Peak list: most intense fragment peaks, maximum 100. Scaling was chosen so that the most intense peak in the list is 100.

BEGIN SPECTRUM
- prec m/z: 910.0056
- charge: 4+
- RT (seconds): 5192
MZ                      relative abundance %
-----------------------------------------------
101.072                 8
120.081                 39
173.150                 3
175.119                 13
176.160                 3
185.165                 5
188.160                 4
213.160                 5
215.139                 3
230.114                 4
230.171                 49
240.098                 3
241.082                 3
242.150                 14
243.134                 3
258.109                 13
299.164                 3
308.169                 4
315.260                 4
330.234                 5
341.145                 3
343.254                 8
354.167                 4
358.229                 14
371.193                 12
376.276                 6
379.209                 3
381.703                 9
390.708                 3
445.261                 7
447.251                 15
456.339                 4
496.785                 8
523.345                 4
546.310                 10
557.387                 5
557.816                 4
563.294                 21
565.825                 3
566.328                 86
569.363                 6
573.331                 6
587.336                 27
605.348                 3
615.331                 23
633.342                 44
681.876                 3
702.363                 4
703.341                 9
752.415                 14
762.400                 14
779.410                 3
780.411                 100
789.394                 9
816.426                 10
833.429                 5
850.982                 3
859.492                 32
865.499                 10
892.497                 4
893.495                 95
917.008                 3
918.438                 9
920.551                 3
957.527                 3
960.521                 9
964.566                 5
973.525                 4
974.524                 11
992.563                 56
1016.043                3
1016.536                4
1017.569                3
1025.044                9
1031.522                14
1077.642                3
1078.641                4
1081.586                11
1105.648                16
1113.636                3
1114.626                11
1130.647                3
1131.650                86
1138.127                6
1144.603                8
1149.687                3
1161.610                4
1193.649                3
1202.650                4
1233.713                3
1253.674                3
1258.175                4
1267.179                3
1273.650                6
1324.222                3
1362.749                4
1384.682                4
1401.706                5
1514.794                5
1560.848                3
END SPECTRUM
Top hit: (tmt)-QSTSFLVLQEILESDGK(tmt)GDPNK(tmt)PSGFR, 99%
Chemical formula: C153[13C]12H265N38[15N]3O50 | Calculated mass: 3635.9768 Da | Error: +4.5 ppm | Intensity explained: 80% | Cleavages seen: 20 of 26 | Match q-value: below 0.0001 | Species: Mus musculus | Neutral mass: 3635.993 Da
Peak identities:
175.119 → y1
379.209 → y3
563.294 → y5
920.551 → y6
1131.650 → y8
566.328 → y8²⁺
859.492 → y12²⁺
573.331 → y12³⁺
917.008 → y13²⁺
960.521 → y14²⁺
1025.044 → y15²⁺
1081.586 → y16²⁺
1138.127 → y17²⁺
1202.650 → y18²⁺
358.229 → b1
445.261 → b2
546.310 → b3
633.342 → b4
780.411 → b5
893.495 → b6
992.563 → b7
1105.648 → b8
1233.713 → b9
1362.749 → b10
1253.674 → b19²⁺
1017.569 → y7-NH3
1113.636 → y8-H2O
1114.626 → y8-NH3
557.816 → y8-NH3²⁺
850.982 → y12-NH3²⁺
1016.043 → y15-H2O²⁺
1016.536 → y15-NH3²⁺
1193.649 → y18-H2O²⁺
1258.175 → y19-NH3²⁺
615.331 → b4-H2O
762.400 → b5-H2O
330.234 → a1
605.348 → a4
752.415 → a5
865.499 → a6
964.566 → a7
185.165 → internal LV-CO
213.160 → internal LV
215.139 → internal EI-CO
230.114 → internal QE-CO
240.098 → internal QE-H2O
242.150 → internal LQ
243.134 → internal EI
258.109 → internal QE
371.193 → internal LQE
569.363 → internal PNK(tmt)
587.336 → internal DGK(tmt)G
101.072 → imm(Q)
120.081 → imm(F)
230.171 → tag ion

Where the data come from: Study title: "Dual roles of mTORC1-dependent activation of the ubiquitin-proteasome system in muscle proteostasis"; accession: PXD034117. The sample is from Mus musculus. Sample conditions: material: skeletal muscle. The protein sample was treated with trypsin for digestion. The peptides were measured on Q Exactive HF.